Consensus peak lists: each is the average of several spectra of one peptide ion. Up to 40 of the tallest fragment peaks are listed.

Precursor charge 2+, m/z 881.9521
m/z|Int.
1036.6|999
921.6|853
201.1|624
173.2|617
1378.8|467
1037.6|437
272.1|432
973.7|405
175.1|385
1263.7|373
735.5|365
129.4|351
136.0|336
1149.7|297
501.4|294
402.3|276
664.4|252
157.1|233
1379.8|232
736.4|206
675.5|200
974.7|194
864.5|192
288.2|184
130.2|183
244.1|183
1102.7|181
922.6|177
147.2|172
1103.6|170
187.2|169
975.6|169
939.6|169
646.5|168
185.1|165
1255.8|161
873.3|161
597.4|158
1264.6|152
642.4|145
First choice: TVALDNLDGEAYVNIR 99%
Mods: none; Molecular formula: C76H123N21O27; Theoretical neutral mass: 1761.8897 Da; Backbone bonds with an ion: 14 of 15; Stretches of unproven order: T1-V2
Peak assignments: 1036.6 is y9 | 921.6 is y8 | 201.1 is b2 | 173.2 is a2 | 1378.8 is y12 | 1037.6 is y9+i | 272.1 is b3 | 175.1 is y1 | 1263.7 is y11 | 735.5 is y6 | 136.0 is immonium Y | 1149.7 is y10 | 501.4 is y4 | 402.3 is y3 | 664.4 is y5 | 157.1 is y1-H2O | 1379.8 is y12+i | 736.4 is y6+i | 864.5 is y7 | 288.2 is y2 | 244.1 is a3 | 922.6 is y8+i | 646.5 is y5-H2O | 873.3 is precursor-H2O^2 | 597.4 is b6-NH3 | 1264.6 is y11+i

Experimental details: The sample was sourced from Zea mays. MS/MS fragmentation: HCD. Fragment tolerance: 0.5 m/z.